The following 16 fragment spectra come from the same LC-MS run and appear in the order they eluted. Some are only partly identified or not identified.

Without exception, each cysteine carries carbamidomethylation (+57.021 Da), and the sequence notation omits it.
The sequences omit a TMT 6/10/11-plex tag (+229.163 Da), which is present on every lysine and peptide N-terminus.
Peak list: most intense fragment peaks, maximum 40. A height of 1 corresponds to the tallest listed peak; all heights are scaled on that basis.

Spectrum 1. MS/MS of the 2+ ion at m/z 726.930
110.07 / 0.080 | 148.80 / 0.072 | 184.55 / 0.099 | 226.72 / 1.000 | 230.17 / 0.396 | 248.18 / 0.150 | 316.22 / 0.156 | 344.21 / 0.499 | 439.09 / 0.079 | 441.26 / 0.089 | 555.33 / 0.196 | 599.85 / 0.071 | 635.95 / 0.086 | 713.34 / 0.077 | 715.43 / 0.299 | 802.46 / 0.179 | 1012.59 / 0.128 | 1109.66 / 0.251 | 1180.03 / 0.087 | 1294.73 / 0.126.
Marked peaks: 715.43 y5, 802.46 y6, 1012.59 y8, 1109.66 y9, 555.33 y9^2, 344.21 b1, 441.26 b2, 316.22 a1, 230.17 intact tag
Proposed peptides:
  NPPLSPQGGK	90%
Bond coverage: 4 of 9
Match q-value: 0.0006

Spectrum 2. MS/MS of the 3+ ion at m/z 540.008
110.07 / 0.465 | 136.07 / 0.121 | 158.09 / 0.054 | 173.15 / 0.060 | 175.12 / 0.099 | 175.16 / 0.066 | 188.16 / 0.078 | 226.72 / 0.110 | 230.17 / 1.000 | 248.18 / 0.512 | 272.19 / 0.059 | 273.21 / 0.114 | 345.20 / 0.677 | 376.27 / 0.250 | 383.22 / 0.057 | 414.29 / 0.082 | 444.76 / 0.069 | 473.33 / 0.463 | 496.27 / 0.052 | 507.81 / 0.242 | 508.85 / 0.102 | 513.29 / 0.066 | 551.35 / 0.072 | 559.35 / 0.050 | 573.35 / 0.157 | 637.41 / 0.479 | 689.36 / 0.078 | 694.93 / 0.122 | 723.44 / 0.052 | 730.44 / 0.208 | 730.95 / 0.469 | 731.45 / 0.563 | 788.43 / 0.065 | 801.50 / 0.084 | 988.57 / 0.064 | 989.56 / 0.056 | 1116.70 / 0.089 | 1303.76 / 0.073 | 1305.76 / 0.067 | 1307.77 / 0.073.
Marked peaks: 376.27 y1, 551.35 y6^2, 689.36 b5, 788.43 b6, 230.17 intact tag
Proposed peptides:
  ISSGDVPKK	65%
  ISSGDVKPK	25%
These differ by one swap of neighbours.

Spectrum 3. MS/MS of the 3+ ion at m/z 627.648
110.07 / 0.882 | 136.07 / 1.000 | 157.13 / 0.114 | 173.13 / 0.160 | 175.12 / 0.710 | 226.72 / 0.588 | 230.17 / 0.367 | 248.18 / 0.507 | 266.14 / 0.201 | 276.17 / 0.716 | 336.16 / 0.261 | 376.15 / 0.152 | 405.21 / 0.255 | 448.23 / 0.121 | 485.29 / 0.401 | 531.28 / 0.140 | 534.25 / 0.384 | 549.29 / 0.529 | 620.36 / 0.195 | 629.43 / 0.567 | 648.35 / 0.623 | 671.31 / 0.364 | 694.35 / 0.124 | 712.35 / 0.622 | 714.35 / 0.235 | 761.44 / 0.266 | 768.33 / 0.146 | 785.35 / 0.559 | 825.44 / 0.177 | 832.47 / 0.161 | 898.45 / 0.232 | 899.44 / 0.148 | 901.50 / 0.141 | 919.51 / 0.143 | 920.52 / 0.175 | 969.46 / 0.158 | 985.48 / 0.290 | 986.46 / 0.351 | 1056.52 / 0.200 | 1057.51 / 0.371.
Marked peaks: 175.12 y1, 276.17 y2, 405.21 y3, 534.25 y4, 671.31 y5, 336.16 y5^2, 785.35 y6, 898.45 y7, 985.48 y8, 1056.52 y9, 448.23 b2, 549.29 b3, 712.35 b4, 825.44 b5, 768.33 y6-17, 485.29 b3-64, 531.28 b3-18, 648.35 b4-64, 694.35 b4-18, 761.44 b5-64, 832.47 b6-64, 919.51 b7-64, 110.07 imm H, 136.07 imm Y, 230.17 intact tag
Proposed peptides:
  M[Oxidation]ATYLASLNHEETR	99%
Bond coverage: 12 of 13
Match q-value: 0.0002

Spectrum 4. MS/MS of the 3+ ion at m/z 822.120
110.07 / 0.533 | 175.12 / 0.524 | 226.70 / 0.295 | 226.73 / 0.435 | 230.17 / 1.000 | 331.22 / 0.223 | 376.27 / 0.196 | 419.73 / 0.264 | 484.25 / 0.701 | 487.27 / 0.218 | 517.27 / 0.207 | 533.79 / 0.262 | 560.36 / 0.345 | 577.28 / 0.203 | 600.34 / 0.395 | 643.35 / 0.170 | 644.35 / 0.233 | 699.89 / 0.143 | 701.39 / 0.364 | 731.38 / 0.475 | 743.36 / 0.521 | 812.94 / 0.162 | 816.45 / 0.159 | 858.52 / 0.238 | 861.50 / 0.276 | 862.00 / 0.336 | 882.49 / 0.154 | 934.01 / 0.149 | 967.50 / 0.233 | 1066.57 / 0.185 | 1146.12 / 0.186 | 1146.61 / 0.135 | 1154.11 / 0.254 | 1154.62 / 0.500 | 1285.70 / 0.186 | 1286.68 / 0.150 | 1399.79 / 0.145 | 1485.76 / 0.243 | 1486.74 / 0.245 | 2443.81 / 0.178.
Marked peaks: 175.12 y1, 517.27 y4, 743.36 y6, 1285.70 y9, 643.35 y9^2, 699.89 y10^2, 882.49 y13^2, 487.27 b3, 600.34 b4, 701.39 b5, 419.73 b6^2, 967.50 b7, 484.25 b7^2, 1066.57 b8, 533.79 b8^2, 861.50 b12^2, 1154.62 y8-17, 331.22 a1, 816.45 p-17^3, 110.07 imm H, 230.17 intact tag, 862.00 b12^2 iso1, 1286.68 y9 iso1
Proposed peptides:
  EAGITHEVLNAKPENVER	99%
Bond coverage: 10 of 17
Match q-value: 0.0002

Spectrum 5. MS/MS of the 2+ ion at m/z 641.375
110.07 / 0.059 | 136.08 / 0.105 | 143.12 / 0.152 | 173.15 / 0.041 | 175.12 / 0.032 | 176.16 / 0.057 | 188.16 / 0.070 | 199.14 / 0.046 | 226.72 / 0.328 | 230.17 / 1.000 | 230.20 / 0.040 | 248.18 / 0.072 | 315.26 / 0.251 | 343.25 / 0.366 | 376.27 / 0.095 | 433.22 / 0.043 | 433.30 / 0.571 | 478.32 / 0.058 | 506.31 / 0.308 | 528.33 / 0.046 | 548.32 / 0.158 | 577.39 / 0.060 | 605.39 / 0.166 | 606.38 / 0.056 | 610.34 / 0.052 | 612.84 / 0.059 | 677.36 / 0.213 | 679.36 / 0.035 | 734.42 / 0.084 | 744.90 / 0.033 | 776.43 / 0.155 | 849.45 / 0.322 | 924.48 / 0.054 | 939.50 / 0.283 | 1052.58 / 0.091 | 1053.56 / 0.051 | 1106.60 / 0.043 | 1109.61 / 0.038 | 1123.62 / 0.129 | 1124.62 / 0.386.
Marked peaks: 376.27 y1, 433.30 y2, 548.32 y3, 677.36 y4, 776.43 y5, 939.50 y6, 343.25 b1, 506.31 b2, 605.39 b3, 734.42 b4, 849.45 b5, 315.26 a1, 478.32 a2, 577.39 a3, 136.08 imm Y, 230.17 intact tag
Proposed peptides:
  LYVEDGK	99%
Bond coverage: 6 of 6
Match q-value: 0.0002

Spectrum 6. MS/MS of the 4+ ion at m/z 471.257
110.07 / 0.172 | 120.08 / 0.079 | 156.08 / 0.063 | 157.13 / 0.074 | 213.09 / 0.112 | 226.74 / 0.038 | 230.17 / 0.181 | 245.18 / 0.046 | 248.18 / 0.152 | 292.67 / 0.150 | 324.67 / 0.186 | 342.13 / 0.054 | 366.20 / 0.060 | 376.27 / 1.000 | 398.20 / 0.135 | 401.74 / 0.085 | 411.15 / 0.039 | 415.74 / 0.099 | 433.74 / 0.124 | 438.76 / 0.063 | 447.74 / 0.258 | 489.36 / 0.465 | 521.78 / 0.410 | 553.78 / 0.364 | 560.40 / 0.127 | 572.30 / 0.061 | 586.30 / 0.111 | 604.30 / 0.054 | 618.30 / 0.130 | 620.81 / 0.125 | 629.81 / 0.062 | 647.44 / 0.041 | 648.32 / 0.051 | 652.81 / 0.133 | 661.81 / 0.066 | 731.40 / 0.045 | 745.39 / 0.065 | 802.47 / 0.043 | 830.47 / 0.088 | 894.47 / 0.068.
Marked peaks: 376.27 y1, 489.36 y2, 245.18 y2^2, 560.40 y3, 324.67 b3^2, 398.20 b4^2, 894.47 b5, 447.74 b5^2, 553.78 b7^2, 618.30 b8^2, 661.81 b9^2, 731.40 b4-64, 830.47 b5-64, 652.81 b9-18^2, 213.09 internal-PD, 342.13 internal-PDE, 120.08 imm F, 230.17 intact tag
Proposed peptides:
  RM[Oxidation]DFVPDESAIK	99%
Bond coverage: 8 of 11
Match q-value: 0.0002

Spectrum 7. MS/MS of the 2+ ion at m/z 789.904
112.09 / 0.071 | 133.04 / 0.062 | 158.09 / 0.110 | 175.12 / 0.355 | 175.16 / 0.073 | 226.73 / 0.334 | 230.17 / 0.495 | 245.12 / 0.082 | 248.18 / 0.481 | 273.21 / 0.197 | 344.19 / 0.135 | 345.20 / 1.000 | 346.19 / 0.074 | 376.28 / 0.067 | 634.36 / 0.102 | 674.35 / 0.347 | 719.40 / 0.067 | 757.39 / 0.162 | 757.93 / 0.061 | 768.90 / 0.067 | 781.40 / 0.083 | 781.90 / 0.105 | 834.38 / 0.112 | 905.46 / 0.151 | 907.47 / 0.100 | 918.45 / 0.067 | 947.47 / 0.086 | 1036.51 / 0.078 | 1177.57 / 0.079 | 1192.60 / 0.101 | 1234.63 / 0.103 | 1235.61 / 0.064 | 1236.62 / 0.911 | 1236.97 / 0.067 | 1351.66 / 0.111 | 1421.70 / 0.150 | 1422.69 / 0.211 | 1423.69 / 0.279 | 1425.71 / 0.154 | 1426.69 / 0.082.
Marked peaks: 175.12 y1, 674.35 y6, 1234.63 y12, 345.20 b1, 719.40 b5, 905.46 b7, 1177.57 b10, 158.09 y1-17, 781.40 p-17^2, 112.09 imm R-17, 230.17 intact tag, 346.19 b1 iso1, 781.90 p-17^2 iso1
Proposed peptides:
  DLGFGADASNINR	90%
Bond coverage: 5 of 12
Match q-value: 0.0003

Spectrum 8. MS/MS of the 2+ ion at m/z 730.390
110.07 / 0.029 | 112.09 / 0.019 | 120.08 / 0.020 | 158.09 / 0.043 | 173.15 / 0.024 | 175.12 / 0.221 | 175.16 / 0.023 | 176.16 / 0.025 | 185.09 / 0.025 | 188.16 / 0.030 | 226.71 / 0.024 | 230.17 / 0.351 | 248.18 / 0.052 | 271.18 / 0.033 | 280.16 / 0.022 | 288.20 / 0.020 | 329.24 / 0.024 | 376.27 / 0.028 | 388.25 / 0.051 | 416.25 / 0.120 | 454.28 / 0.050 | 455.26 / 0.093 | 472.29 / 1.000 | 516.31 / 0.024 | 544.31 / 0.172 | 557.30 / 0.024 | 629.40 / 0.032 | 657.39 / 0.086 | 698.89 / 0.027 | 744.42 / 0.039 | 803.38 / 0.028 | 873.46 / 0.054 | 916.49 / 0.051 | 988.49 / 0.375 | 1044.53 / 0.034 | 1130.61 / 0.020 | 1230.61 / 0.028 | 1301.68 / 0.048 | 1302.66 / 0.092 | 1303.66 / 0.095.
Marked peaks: 175.12 y1, 288.20 y2, 472.29 y4, 803.38 y7, 1044.53 y9, 416.25 b1, 544.31 b2, 657.39 b3, 744.42 b4, 873.46 b5, 988.49 b6, 158.09 y1-17, 271.18 y2-17, 454.28 y4-18, 455.26 y4-17, 388.25 a1, 516.31 a2, 629.40 a3, 185.09 internal-PS, 112.09 imm R-17, 230.17 intact tag
Proposed peptides:
  WQISEDPSLR	99%
Bond coverage: 8 of 9
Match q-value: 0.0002

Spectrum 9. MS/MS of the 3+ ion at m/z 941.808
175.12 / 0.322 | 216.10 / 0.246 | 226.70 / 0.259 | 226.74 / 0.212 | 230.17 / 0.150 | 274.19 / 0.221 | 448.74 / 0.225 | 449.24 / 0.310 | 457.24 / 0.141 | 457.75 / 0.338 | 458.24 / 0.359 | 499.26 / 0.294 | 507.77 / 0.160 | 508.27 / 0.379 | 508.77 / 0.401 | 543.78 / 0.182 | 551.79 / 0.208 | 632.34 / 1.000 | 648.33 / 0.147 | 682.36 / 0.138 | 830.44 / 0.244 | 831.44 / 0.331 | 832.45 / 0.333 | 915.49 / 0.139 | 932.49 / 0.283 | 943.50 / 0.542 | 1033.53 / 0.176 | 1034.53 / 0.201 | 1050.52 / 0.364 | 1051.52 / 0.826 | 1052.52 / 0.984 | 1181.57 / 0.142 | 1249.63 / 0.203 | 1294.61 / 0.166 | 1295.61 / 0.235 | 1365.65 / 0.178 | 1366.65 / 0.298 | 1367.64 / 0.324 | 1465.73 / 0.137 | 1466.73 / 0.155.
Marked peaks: 175.12 y1, 274.19 y2, 648.33 y6, 1050.52 y10, 632.34 b4, 830.44 b6, 230.17 intact tag
Proposed peptides:
  LSSDPTTTSQLVANEPASFTGSEVR	90%
Bond coverage: 6 of 24
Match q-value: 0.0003

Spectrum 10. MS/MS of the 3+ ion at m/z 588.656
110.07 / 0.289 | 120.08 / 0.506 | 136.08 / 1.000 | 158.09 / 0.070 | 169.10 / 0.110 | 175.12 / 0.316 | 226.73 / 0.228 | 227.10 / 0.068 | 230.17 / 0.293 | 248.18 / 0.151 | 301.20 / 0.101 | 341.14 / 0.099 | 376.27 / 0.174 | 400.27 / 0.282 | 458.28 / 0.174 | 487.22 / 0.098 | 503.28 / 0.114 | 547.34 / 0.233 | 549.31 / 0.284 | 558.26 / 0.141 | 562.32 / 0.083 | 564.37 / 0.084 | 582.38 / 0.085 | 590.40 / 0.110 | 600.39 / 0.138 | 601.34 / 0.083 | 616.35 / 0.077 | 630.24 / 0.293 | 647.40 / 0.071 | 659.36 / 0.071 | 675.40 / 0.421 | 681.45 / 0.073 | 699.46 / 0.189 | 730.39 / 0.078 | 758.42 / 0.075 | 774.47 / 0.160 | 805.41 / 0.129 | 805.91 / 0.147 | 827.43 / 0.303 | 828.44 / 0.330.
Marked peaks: 175.12 y1, 601.34 y5, 827.43 y7, 301.20 b1, 400.27 b2, 547.34 b3, 675.40 b4, 774.47 b5, 158.09 y1-17, 647.40 a4, 227.10 internal-PE, 341.14 internal-PEN, 120.08 imm F, 136.08 imm Y, 230.17 intact tag
Proposed peptides:
  AVFQVYPENIAQR	99%
Bond coverage: 8 of 12
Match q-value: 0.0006

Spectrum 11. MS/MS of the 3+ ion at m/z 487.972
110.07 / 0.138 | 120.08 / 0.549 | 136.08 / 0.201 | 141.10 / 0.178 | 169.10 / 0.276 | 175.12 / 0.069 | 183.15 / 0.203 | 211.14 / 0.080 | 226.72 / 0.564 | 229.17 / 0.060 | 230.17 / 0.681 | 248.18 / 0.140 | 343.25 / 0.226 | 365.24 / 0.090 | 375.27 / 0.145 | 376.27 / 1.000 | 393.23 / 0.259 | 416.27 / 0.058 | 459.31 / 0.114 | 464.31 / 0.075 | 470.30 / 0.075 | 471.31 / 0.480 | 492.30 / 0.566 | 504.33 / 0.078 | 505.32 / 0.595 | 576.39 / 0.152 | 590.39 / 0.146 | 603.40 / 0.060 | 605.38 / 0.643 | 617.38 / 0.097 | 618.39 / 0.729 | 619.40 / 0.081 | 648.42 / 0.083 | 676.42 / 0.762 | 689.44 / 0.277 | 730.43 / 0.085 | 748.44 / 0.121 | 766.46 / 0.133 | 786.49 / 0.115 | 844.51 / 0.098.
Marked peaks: 376.27 y1, 505.32 y2, 689.44 y4, 786.49 y5, 393.23 b1, 492.30 b2, 605.38 b3, 676.42 b4, 844.51 b6, 365.24 a1, 464.31 a2, 648.42 a4, 141.10 internal-AP-28, 169.10 internal-AP, 136.08 imm Y, 230.17 intact tag
Proposed peptides:
  YVLAPALEK	99%
Bond coverage: 8 of 8
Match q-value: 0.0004

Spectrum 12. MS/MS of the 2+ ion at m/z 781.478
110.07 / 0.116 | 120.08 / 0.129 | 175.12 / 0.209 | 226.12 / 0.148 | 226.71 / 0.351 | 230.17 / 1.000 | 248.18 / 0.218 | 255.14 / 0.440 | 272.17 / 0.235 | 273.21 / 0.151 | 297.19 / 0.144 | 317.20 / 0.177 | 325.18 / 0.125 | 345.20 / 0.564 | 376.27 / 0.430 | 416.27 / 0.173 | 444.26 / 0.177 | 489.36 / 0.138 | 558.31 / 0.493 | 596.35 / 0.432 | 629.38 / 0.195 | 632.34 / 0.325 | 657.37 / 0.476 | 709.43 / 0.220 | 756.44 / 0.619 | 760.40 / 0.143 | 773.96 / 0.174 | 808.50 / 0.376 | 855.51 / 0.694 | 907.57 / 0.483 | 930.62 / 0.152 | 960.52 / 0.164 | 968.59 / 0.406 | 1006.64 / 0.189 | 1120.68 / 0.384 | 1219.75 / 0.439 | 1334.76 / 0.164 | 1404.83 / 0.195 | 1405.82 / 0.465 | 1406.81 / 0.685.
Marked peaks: 376.27 y1, 489.36 y2, 930.62 y7, 317.20 b1, 632.34 b4, 760.40 b6, 960.52 b8, 230.17 intact tag
Proposed peptides:
  SLSDAGVTLLK	90%
Bond coverage: 6 of 10
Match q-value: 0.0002
Further peaks fit a co-eluting peptide: DVNVVVIPAGVPR [z=2] - 175.12 y1, 272.17 y2, 444.26 b2, 558.31 b3, 596.35 y6, 657.37 b4, 709.43 y7, 756.44 b5, 808.50 y8, 855.51 b6, 907.57 y9, 968.59 b7, 1006.64 y10, 1120.68 y11, 1219.75 y12

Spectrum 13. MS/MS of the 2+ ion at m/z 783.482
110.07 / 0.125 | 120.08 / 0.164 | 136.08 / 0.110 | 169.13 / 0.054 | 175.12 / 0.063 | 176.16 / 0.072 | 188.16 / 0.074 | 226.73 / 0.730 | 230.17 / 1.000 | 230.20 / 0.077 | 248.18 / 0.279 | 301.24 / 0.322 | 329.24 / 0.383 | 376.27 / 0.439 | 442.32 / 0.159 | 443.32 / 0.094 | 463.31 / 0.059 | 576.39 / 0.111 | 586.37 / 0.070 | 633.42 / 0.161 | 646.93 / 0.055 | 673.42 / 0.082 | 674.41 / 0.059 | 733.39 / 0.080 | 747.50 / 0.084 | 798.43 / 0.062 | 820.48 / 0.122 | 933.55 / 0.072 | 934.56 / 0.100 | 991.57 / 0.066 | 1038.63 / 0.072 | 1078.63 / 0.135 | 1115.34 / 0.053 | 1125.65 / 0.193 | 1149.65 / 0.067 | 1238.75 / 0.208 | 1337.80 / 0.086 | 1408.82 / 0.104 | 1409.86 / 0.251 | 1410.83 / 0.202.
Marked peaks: 376.27 y1, 576.39 y3, 633.42 y4, 329.24 b1, 442.32 b2, 586.37 b4, 673.42 b5, 820.48 b6, 933.55 b7, 301.24 a1, 120.08 imm F, 230.17 intact tag, 443.32 b2 iso1
Proposed peptides:
  VISGSFIGSIK	99%
Bond coverage: 8 of 10
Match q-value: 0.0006

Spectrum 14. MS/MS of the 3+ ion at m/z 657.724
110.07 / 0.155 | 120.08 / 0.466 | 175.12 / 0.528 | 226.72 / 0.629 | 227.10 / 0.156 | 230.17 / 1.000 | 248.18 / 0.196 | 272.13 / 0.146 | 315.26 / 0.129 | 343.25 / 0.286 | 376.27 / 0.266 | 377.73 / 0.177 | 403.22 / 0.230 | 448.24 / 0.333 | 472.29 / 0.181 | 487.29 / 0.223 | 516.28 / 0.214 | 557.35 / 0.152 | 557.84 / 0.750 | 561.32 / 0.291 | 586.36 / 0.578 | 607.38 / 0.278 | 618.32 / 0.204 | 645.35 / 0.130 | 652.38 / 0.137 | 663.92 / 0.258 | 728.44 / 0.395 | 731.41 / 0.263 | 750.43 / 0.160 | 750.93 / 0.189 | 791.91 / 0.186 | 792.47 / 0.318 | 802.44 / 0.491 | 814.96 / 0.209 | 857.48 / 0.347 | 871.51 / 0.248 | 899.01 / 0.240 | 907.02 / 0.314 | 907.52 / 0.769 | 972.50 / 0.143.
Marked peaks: 175.12 y1, 516.28 y4, 857.48 y7, 972.50 y8, 750.43 y11^2, 814.96 y12^2, 343.25 b1, 472.29 b2, 557.84 b6^2, 607.38 b7^2, 663.92 b8^2, 728.44 b9^2, 792.47 b10^2, 899.01 b12^2, 272.13 y2-17, 315.26 a1, 230.17 intact tag, 750.93 y11^2 iso1
Proposed peptides:
  LEGLKDVIEQVNR	99%
Bond coverage: 9 of 12
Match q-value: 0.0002

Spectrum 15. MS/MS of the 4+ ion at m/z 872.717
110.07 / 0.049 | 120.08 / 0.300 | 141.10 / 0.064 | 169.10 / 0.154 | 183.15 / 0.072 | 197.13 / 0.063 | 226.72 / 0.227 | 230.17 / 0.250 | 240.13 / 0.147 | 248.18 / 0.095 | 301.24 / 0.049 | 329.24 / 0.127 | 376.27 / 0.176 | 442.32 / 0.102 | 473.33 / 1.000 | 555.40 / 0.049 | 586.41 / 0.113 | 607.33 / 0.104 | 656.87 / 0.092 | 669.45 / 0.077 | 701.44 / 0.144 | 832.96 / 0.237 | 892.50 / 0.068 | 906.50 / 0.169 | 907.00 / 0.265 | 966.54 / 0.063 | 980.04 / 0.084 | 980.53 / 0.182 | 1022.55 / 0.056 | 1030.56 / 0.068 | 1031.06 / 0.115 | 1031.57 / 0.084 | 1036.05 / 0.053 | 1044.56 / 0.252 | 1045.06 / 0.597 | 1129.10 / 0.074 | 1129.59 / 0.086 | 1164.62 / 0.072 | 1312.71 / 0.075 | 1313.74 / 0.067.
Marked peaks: 376.27 y1, 473.33 y2, 586.41 y3, 701.44 y4, 329.24 b1, 442.32 b2, 555.40 b3, 669.45 b4, 832.96 b13^2, 906.50 b14^2, 980.04 b15^2, 1044.56 b16^2, 1036.05 b16-17^2, 301.24 a1, 141.10 internal-PA-28, 169.10 internal-PA, 240.13 internal-PAA, 120.08 imm F, 230.17 intact tag, 907.00 b14^2 iso1, 980.53 b15^2 iso1, 1045.06 b16^2 iso1
Proposed peptides:
  VIINPNRPSTQTNFFEPAAMESIDIPK	99%
Bond coverage: 12 of 26
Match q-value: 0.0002

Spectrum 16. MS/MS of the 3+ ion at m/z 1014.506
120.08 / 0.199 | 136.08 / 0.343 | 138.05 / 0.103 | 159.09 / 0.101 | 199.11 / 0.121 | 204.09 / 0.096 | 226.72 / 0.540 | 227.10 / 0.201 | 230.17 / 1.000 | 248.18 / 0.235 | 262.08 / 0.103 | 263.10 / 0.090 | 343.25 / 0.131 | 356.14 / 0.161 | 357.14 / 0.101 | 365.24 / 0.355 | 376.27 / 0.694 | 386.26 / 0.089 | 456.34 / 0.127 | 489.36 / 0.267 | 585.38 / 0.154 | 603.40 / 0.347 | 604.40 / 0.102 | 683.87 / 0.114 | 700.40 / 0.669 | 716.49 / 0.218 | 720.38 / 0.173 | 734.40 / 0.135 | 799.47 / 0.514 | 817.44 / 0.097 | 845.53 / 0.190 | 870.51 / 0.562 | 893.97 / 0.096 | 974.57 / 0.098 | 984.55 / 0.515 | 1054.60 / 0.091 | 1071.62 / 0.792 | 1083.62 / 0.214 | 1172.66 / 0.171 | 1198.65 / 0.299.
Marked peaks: 376.27 y1, 489.36 y2, 603.40 y3, 716.49 y4, 845.53 y5, 974.57 y6, 1071.62 y7, 1172.66 y8, 343.25 b1, 456.34 b2, 585.38 b3, 700.40 b4, 799.47 b5, 870.51 b6, 984.55 b7, 1083.62 b8, 1198.65 b9, 1054.60 y7-17, 199.11 internal-TP, 227.10 internal-PE, 262.08 internal-NM[Oxidation], 356.14 internal-PEE, 136.08 imm Y, 230.17 intact tag, 604.40 y3 iso1
Proposed peptides:
  LLEDVANVDCSYNM[Oxidation]TPEELNIK	99%
Bond coverage: 17 of 21
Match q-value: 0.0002

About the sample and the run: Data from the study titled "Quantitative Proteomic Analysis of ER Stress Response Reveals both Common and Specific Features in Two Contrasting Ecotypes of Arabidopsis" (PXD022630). Species sampled: Arabidopsis thaliana. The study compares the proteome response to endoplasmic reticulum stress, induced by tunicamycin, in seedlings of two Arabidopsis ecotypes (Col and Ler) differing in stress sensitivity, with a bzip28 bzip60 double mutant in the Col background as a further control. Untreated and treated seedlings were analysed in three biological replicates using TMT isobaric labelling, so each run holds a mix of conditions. Conditions of this sample: material: whole seedlings. Proteolysis was carried out with trypsin. Instrument and fragmentation method: Q Exactive, HCD.